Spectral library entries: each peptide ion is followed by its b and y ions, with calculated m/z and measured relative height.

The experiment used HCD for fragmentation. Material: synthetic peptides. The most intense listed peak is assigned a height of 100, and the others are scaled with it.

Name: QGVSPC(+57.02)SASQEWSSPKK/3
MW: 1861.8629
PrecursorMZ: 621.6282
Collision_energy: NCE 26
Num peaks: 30
147.113 2 y1+
186.087 3 b2+
275.208 1 y2+
285.156 6 b3+
366.706 2 y6++
372.188 2 b4+
372.261 5 y3+
431.227 2 y7++
459.293 4 y4+
469.241 1 b5+
495.256 1 y8++
538.772 5 y9++
546.325 7 y5+
574.291 3 y10++
617.807 7 y11++
629.271 1 b6+
697.822 7 y12++
716.303 1 b7+
732.404 9 y6+
746.348 100 y13++
789.865 30 y14++
839.399 6 y15++
858.886 1 b16++
861.446 8 y7+
867.909 7 y16++
989.505 4 y8+
1076.537 5 y9+
1131.474 1 b11+
1147.574 2 y10+
1234.606 3 y11+

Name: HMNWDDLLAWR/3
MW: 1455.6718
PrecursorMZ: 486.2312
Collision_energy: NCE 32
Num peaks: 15
175.119 34 y1+
269.107 32 b2+
273.163 4 y4++
342.632 3 b5++
361.198 24 y2+
383.150 12 b3+
432.235 100 y3+
545.319 89 y4+
569.229 8 b4+
658.404 13 y5+
684.256 9 b5+
773.430 14 y6+
799.283 61 b6+
888.457 2 y7+
912.367 25 b7+

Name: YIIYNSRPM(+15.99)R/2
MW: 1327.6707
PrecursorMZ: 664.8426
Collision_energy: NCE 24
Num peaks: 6
175.119 64 y1+
277.155 100 b2+
390.239 30 b3+
419.207 24 y3+
910.478 39 b7+
1154.566 31 b9+

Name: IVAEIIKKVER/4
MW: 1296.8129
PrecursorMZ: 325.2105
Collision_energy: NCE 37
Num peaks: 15
175.119 55 y1+
213.160 6 b2+
266.166 3 y4++
284.197 2 b3+
304.162 12 y2+
330.214 16 y5++
386.756 11 y6++
403.230 39 y3+
443.298 3 y7++
507.819 2 y8++
531.325 95 y4+
543.338 6 y9++
659.420 100 y5+
772.504 47 y6+
885.588 16 y7+

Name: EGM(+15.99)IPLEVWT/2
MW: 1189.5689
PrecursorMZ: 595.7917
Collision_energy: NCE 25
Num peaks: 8
120.066 5 y1+
306.145 23 y2+
334.107 100 b3+
447.191 42 b4+
744.393 31 y6+
786.370 14 b7+
885.439 62 b8+
1071.518 4 b9+

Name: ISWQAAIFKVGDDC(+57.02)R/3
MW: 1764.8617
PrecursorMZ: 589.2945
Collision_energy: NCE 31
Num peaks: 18
175.119 12 y1+
201.123 41 b2+
335.150 76 y2+
450.177 20 y3+
498.732 24 y8++
590.793 27 y10++
622.225 62 y5+
626.311 92 y11++
657.336 9 b6+
690.340 49 y12++
721.293 55 y6+
783.380 53 y13++
826.896 100 y14++
849.388 27 y7+
996.457 44 y8+
1109.541 21 y9+
1180.578 13 y10+
1251.615 13 y11+

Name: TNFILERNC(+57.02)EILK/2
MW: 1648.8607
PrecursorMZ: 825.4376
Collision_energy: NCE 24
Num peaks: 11
147.113 75 y1+
260.197 100 y2+
363.166 22 b3+
373.281 21 y3+
695.843 69 b11++
752.385 24 b12++
932.498 25 y7+
1061.541 15 y8+
1277.594 77 b10+
1390.678 80 b11+
1503.762 47 b12+

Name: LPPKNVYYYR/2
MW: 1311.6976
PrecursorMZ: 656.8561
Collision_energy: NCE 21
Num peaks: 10
175.119 4 y1+
211.144 26 b2+
436.292 2 b4+
503.261 4 y7++
551.788 25 y8++
600.314 100 y9++
763.377 3 y5+
877.420 8 y6+
1005.515 3 y7+
1102.568 58 y8+

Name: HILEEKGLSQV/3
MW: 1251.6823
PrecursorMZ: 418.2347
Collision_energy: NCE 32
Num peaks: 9
118.086 55 y1+
251.150 100 b2+
364.234 28 b3+
404.222 17 b7++
460.764 15 b8++
493.277 28 b4+
504.280 13 b9++
622.320 45 b5+
807.436 10 b7+

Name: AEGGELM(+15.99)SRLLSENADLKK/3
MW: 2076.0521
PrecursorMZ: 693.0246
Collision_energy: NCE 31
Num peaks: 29
147.113 8 y1+
201.087 38 b2+
258.108 6 b3+
275.208 10 y2+
315.130 3 b4+
344.703 1 y6++
388.292 14 y3+
444.173 2 b5+
452.740 2 y8++
474.216 3 b9++
503.319 3 y4+
509.282 1 y9++
530.758 2 b10++
574.356 2 y5+
687.391 9 y12++
688.399 6 y6+
760.909 14 y13++
787.878 1 b15++
817.441 24 y7+
817.451 24 y14++
881.972 7 y15++
904.473 15 y8+
910.483 12 y16++
938.993 100 y17++
947.425 2 b9+
1003.515 6 y18++
1017.557 3 y9+
1060.509 3 b10+
1173.593 1 b11+

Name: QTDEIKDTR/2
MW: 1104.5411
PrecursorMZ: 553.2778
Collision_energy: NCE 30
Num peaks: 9
175.119 20 y1+
276.167 100 y2+
381.211 4 y6++
391.194 6 y3+
489.249 8 y8++
519.289 19 y4+
761.415 5 y6+
830.389 5 b7+
876.442 16 y7+

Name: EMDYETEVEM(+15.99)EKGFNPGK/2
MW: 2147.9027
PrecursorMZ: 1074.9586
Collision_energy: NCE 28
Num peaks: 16
147.113 7 y1+
301.187 100 y3+
376.117 11 b3+
415.230 23 y4+
619.320 28 y6+
668.223 7 b5+
741.351 8 y13++
747.415 12 y7+
876.457 18 y8+
887.404 37 y15++
898.313 11 b7+
944.917 28 y16++
997.382 7 b8+
1023.493 18 y9+
1152.535 31 y10+
1251.604 24 y11+

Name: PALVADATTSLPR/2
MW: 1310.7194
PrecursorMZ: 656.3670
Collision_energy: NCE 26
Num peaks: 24
169.097 61 b2+
175.119 4 y1+
272.172 29 y2+
282.181 88 b3+
381.250 45 b4+
385.256 12 y3+
452.287 20 b5+
472.288 8 y4+
515.780 1 y10++
567.314 14 b6+
572.322 4 y11++
573.336 10 y5+
638.351 8 b7+
674.383 21 y6+
739.398 3 b8+
745.420 28 y7+
840.446 2 b9+
860.447 48 y8+
927.478 3 b10+
931.484 100 y9+
1030.553 48 y10+
1040.562 4 b11+
1143.637 27 y11+
1214.674 9 y12+

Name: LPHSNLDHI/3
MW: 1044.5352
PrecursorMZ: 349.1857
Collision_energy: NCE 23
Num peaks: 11
132.102 4 y1+
269.161 7 y2+
348.203 3 b3+
384.188 5 y3+
418.206 20 y7++
457.728 21 b8++
466.733 100 y8++
497.272 3 y4+
549.278 4 b5+
698.347 21 y6+
835.406 5 y7+